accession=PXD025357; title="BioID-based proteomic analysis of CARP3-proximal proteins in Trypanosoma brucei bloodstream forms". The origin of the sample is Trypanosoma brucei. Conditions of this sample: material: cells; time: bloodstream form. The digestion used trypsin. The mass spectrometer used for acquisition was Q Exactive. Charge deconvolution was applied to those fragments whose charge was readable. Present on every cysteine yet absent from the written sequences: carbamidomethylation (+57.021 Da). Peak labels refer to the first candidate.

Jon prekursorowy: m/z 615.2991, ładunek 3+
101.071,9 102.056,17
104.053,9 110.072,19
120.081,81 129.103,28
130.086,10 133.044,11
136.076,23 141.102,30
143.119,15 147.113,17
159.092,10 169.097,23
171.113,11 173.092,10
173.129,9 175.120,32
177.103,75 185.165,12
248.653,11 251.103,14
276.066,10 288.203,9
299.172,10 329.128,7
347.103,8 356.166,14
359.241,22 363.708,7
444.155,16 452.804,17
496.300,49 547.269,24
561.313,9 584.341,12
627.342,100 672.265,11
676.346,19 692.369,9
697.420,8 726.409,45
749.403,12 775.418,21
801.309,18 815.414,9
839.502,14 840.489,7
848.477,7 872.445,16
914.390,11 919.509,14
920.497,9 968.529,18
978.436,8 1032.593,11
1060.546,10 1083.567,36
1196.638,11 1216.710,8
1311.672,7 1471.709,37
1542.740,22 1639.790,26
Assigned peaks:
* 175.120 = y1
* 288.203 = y2
* 359.241 = y3
* 496.300 = y4
* 248.653 = y4(2+)
* 627.342 = y5
* 726.409 = y6
* 363.708 = y6(2+)
* 839.502 = y7
* 968.529 = y8
* 1083.567 = y9
* 1196.638 = y10
* 1311.672 = y11
* 1471.709 = y12
* 1542.740 = y13
* 1639.790 = y14
* 547.269 = y14(3+)
* 177.103 = a2
* 141.102 = int PA-CO
* 169.097 = int PA
* 276.066 = int CD
* 329.128 = int PAC
* 347.103 = int ACD
* 444.155 = int PACD
* 672.265 = int PACDLD
* 102.056 = imm(E)
* 104.053 = imm(M)
* 110.072 = imm(H)
* 120.081 = imm(F)
* 133.044 = imm(C(cam))
Top candidate: GFPACDLDELVMHALR 0.99
PTMs: only the fixed ones
Monoisotopic mass: 1842.8757 Da
Error: -0.1 ppm
Intensity explained: 65%
Cleavages seen: 14 of 15
Measured neutral mass: 1842.875 Da
Order not shown by the fragments: G1-F2